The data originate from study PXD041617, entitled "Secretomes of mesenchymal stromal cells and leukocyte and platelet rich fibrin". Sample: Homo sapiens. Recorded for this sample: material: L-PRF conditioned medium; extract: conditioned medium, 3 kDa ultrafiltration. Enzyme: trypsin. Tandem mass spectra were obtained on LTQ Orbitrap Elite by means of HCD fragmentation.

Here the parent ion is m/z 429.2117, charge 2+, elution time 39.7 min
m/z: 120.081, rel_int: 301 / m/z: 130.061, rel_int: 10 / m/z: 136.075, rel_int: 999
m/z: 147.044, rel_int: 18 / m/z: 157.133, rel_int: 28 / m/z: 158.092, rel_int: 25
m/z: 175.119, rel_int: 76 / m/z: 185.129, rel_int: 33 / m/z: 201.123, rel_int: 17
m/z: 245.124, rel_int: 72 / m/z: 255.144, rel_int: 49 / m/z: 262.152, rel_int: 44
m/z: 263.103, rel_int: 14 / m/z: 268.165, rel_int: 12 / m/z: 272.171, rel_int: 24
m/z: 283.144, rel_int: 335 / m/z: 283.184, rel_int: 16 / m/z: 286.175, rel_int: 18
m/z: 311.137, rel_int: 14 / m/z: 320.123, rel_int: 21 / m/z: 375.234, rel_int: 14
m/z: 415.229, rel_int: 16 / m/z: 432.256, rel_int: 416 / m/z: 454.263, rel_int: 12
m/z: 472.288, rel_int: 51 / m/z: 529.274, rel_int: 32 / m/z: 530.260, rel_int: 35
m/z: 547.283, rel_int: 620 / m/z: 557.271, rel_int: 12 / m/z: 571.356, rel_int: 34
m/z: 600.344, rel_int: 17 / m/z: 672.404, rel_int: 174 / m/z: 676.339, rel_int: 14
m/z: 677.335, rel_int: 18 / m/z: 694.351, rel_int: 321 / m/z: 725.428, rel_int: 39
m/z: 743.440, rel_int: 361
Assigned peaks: y1 +R 175.119 | y2 +S 262.152 | y3 +I 375.234 | y4 +G 432.256 | y5 +D 547.283 | y6 +F 694.351 | b2 +YF 311.137 | y1-NH3 158.092 | y2-NH3 245.124 | y4-NH3 415.229 | y5-H2O 529.274 | y5-NH3 530.260 | y6-H2O 676.339 | a2 283.144 | int. IS 201.123 | int. FD 263.103 | int. FDG 320.123 | immonium F 120.081 | immonium Y 136.075
Ranked matches:
1. YFDGISR, very strong, 99%
Modifications: none
Formula: C39H56N10O12
Theoretical neutral mass: 856.4079 Da
Mass error: +1.1 ppm
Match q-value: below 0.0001
Protein: Fibulin-1 (FBLN1, P23142)
Location: 389-395
Neutral mass: 856.409 Da
Peptide ends: one end was not made by the enzyme
Residues whose order the peaks leave open: none